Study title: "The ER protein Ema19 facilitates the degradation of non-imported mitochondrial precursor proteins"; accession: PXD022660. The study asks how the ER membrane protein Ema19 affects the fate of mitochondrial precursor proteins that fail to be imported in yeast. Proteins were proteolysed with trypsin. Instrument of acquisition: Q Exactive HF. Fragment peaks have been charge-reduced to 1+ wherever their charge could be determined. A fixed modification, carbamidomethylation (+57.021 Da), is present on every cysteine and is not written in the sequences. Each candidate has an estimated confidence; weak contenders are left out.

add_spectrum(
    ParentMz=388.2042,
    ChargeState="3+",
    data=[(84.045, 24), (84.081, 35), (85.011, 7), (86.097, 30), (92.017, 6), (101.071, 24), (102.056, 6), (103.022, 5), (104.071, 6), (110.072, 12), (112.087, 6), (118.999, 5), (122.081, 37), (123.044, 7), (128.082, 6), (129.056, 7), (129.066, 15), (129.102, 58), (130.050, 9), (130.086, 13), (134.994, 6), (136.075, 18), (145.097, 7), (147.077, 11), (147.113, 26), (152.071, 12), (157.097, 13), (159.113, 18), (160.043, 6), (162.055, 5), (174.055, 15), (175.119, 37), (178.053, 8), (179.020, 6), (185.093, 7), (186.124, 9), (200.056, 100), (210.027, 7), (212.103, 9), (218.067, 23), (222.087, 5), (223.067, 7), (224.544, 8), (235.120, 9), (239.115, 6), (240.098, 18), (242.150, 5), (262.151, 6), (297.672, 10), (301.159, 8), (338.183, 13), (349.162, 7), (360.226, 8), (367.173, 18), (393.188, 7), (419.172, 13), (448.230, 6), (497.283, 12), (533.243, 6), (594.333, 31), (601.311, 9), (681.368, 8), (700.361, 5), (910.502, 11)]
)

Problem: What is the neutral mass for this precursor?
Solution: The calculation (m/z − 1.00728) × 3 returns 1161.591 Da.

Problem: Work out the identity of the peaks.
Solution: y1 +K (147.113); y3 +NV (360.226); y4 +H (497.283); y5 +P (594.333); y5²⁺ (297.672); y6 +S (681.368); y1-H2O (129.102); y1-NH3 (130.086); b2-H2O (239.115); b2-NH3 (240.098); b3-H2O (367.173); b7-H2O²⁺ (393.188); a1 (101.071); int(PHN) (349.162); int(PHNV) (448.230); immonium Q-NH3 (84.045); immonium K-NH3 (84.081); immonium H (110.072)

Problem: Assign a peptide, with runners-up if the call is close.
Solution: QQQPSPHNVK
Assignment confidence: 0.99